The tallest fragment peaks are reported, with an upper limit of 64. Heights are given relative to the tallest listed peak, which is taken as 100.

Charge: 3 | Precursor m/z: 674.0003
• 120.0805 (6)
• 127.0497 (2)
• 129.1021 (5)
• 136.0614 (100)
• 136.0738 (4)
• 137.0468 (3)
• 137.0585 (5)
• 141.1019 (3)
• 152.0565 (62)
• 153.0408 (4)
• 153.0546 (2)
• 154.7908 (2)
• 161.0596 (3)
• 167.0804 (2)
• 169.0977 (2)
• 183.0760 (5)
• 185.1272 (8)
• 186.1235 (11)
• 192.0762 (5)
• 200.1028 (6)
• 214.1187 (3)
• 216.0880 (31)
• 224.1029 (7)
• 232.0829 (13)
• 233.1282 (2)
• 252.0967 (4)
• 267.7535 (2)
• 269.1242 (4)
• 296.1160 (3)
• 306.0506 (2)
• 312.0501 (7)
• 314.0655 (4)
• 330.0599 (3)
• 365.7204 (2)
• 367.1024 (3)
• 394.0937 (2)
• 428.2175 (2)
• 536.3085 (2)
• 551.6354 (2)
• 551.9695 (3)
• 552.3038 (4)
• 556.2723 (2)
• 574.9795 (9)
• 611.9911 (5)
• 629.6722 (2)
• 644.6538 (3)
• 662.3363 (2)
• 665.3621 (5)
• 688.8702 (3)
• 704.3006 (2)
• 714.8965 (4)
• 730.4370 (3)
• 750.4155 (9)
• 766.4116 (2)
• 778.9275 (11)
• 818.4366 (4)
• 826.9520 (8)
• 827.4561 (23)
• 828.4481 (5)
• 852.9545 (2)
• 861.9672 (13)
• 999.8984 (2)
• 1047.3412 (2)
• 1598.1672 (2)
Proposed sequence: AQS[Phospho]PGAVEEILDR[Label:13C(6)15N(4)]ENK[Label:13C(6)15N(2)]R[Label:13C(6)15N(4)] (prob. 99%)
Mass error: +0.5 ppm
From protein: BET1-like protein (BET1L, Q9NYM9)
Species: Homo sapiens
Measured neutral mass: 2018.979 Da
Ion assignments: y14^2+ 827.4561, y15-H3PO4^2+ 861.9672, y13^2+ 778.9275, y12^2+ 750.4155, y1 185.1272, b2 200.1028, y10^2+ 665.3621, b2-NH3 183.0760, y11^2+ 714.8965, y14^3+ iso1 552.3038, b3-H3PO4 269.1242, y14-H2O^2+ 818.4366, y14^3+ 551.9695, y5 730.4370, b3 367.1024, y5^2+ 365.7204

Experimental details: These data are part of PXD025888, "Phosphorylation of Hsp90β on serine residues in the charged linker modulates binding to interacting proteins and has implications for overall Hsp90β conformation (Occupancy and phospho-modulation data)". This one is from Homo sapiens. Instrument for these spectra: Orbitrap Fusion.